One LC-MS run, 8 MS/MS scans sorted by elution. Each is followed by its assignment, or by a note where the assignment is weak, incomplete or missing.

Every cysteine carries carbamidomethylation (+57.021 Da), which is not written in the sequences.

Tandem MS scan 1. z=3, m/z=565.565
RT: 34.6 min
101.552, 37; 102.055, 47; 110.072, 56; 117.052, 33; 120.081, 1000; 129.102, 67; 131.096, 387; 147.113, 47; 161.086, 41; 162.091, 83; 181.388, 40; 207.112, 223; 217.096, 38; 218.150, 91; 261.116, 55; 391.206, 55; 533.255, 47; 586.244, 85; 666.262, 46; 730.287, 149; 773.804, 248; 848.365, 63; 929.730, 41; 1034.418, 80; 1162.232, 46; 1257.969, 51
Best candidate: FSGACHGEGEEGEEAK with an M+1 precursor
Probability correct: 0.99
Formula: C68H100N20O29S; Monoisotopic mass: 1692.6686 Da; Matched intensity: 72%; From protein: Jacalin-type lectin domain-containing protein (LOC112287139, A9TBR3); Position in protein: 203-218; Protein's organism: Physcomitrium patens; Residues the ladder does not order: G3-A4, G7-E8, G9-E11, G12-E14
Ions assigned:
* 102.055 = imm E
* 110.072 = imm H
* 120.081 = imm F
* 129.102 = y_1-18
* 147.113 = y_1
* 207.112 = a_2
* 217.096 = b_2-18
* 218.150 = y_2
* 533.255 = y_5
* 586.244 = y_11^2+
* 666.262 = y_12^2+
* 730.287 = y_14^2+
* 773.804 = y_15^2+
* 848.365 = y_8
* 1034.418 = y_10

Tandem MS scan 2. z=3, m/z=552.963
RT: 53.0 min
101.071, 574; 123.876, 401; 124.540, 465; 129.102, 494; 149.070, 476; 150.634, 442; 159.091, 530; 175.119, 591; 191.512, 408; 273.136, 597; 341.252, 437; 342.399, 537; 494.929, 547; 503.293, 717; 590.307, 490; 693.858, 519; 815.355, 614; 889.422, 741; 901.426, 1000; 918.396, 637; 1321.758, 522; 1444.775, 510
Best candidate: KVLSQAQPEGDGATVR with an M+1 precursor
Probability correct: 0.85
Formula: C69H118N22O25; Monoisotopic mass: 1654.8638 Da; Matched intensity: 27%; From protein: Pirin-like protein (LOC112273478, A0A2K1L0Z1); Position in protein: 70-85; Protein's organism: Physcomitrium patens; Residues the ladder does not order: K1-L3, S4-Q7, P8-D11, G12-V15
Ions assigned:
* 101.071 = imm Q
* 175.119 = y_1
* 341.252 = b_3
* 503.293 = y_5
* 901.426 = y_9

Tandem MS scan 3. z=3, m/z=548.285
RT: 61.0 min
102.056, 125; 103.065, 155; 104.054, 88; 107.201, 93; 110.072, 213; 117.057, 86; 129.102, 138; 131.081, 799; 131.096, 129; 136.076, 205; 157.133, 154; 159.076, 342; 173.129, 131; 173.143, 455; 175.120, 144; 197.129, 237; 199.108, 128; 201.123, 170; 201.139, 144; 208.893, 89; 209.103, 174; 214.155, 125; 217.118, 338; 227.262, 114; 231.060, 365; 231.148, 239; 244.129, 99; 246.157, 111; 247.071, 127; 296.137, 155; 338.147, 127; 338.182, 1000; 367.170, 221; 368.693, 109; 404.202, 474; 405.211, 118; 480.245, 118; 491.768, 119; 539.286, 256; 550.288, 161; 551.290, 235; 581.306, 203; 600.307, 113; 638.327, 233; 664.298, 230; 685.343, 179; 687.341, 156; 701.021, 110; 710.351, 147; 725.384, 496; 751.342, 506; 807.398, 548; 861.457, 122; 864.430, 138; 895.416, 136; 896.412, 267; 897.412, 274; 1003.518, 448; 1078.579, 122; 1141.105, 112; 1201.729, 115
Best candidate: SALGTHAPVPEKDYR with an M+2 precursor
Probability correct: 0.99
Formula: C72H113N21O23; Monoisotopic mass: 1639.8318 Da; Matched intensity: 40%; From protein: Uncharacterized protein (LOC112281367, A9SPX3); Position in protein: 20-34; Protein's organism: Physcomitrium patens; Residues the ladder does not order: S1-A2, G4-A7, P8-V9, K12-D13
Ions assigned:
* 102.056 = imm E
* 110.072 = imm H
* 131.081 = a_2
* 136.076 = imm Y
* 159.076 = b_2
* 175.120 = y_1
* 296.137 = internal GTH
* 338.182 = y_2
* 367.170 = internal GTHA
* 404.202 = y_6^2+
* 581.306 = y_4
* 638.327 = b_7
* 685.343 = y_12^2+
* 710.351 = y_5
* 807.398 = y_6
* 1003.518 = y_8

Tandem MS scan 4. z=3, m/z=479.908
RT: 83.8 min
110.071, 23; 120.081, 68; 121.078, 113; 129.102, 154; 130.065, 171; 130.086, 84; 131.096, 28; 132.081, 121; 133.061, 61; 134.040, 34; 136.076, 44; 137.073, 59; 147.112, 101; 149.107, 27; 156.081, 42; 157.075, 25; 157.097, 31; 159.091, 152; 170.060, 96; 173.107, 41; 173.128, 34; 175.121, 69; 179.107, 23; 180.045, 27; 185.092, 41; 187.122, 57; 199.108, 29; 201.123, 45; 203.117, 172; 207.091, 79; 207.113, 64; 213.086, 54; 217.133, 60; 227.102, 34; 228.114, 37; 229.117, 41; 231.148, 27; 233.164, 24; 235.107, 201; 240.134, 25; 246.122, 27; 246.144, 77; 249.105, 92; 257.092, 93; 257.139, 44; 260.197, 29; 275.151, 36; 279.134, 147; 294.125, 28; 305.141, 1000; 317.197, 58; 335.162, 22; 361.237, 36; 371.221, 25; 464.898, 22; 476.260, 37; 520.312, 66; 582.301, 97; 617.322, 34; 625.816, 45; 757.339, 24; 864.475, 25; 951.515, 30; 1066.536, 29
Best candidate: WSPDSSEKPYLK with an M+1 precursor
Probability correct: 0.99
Formula: C66H97N15O21; Monoisotopic mass: 1435.6983 Da; Matched intensity: 19%; From protein: Succinate dehydrogenase [ubiquinone] iron-sulfur subunit, mitochondrial (LOC112289680, A0A2K1JQD8); Position in protein: 65-76; Protein's organism: Physcomitrium patens; Residues the ladder does not order: S6-K8, P9-Y10
Ions assigned:
* 129.102 = y_1-18
* 130.086 = y_1-17
* 136.076 = imm Y
* 147.112 = y_1
* 159.091 = imm W
* 246.122 = a_2
* 260.197 = y_2
* 476.260 = y_8^2+
* 520.312 = y_4
* 582.301 = y_10^2+
* 625.816 = y_11^2+
* 864.475 = y_7
* 951.515 = y_8
* 1066.536 = y_9

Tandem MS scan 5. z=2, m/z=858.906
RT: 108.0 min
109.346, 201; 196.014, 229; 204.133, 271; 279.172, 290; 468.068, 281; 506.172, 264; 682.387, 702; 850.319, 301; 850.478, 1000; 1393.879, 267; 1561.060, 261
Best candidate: DCTFANSAPAPPGGAVGK
Probability correct: 0.60
Ions assigned:
* 204.133 = y_2
* 506.172 = b_4-18
* 682.387 = y_8
* 850.319 = b_8-17
* 850.478 = y_10

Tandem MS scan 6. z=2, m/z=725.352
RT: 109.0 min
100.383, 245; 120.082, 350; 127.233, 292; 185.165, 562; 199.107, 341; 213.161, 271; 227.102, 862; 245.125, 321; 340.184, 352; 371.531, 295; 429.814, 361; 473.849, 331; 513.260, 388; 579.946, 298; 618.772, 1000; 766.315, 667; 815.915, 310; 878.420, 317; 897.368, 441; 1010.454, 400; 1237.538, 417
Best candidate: VLPELMSNSDSEK with an M+1 precursor
Probability correct: 0.90
Formula: C60H101N15O24S; Monoisotopic mass: 1447.6865 Da; Matched intensity: 38%; From protein: PhnB-like domain-containing protein (LOC112273297, A9T544); Position in protein: 122-134; Protein's organism: Physcomitrium patens; Residues the ladder does not order: V1-L2, P3-E4, S7-K13
Ions assigned:
* 185.165 = a_2
* 213.161 = b_2
* 618.772 = y_11^2+
* 766.315 = y_7
* 897.368 = y_8
* 1010.454 = y_9

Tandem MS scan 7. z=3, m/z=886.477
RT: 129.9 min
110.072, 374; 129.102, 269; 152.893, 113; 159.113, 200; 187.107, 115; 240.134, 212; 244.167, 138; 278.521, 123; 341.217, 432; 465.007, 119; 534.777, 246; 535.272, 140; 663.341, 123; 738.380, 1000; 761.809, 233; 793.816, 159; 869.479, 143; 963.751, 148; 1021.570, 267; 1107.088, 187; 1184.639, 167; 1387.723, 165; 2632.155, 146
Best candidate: SVEKPIYNHVTGLLDAPETIHPPK with an M+2 precursor
Probability correct: 0.65
Other candidates: SVEKPIYN[+0.9840]HVTGLLDAPETIHPPK with an M+1 precursor, probability 0.25
Ions assigned (first sequence):
* 110.072 = imm H
* 129.102 = y_1-18
* 159.113 = a_2
* 187.107 = b_2
* 244.167 = y_2
* 341.217 = y_3
* 534.777 = b_9^2+
* 663.341 = b_12^2+
* 869.479 = b_16^2+

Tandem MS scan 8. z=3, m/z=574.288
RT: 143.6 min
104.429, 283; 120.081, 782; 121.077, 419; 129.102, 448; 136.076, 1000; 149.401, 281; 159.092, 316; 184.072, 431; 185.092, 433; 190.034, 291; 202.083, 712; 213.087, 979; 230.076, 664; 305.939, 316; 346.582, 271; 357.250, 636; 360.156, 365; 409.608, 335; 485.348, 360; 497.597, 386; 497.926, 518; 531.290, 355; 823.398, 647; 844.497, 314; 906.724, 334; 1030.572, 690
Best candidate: NDPDFTWEMVKPLK with an M+1 precursor
Probability correct: 0.90
Formula: C79H118N18O23S; Monoisotopic mass: 1718.8338 Da; Matched intensity: 45%; Residues the ladder does not order: N1-D2, P3-T6, E8-V10, P12-K14
Ions assigned:
* 120.081 = imm F
* 129.102 = y_1-18
* 159.092 = imm W
* 202.083 = a_2
* 230.076 = b_2
* 357.250 = y_3
* 360.156 = internal PDF
* 485.348 = y_4
* 497.597 = y_12^3+
* 844.497 = y_7
* 1030.572 = y_8

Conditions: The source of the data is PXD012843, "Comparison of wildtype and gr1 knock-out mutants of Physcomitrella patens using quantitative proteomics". Sample from Physcomitrium patens. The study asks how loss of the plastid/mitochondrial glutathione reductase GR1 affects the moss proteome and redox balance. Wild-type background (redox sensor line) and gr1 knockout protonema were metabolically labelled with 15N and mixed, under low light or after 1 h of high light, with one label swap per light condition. Digested with trypsin. Spectra from Q Exactive, fragmentation method HCD.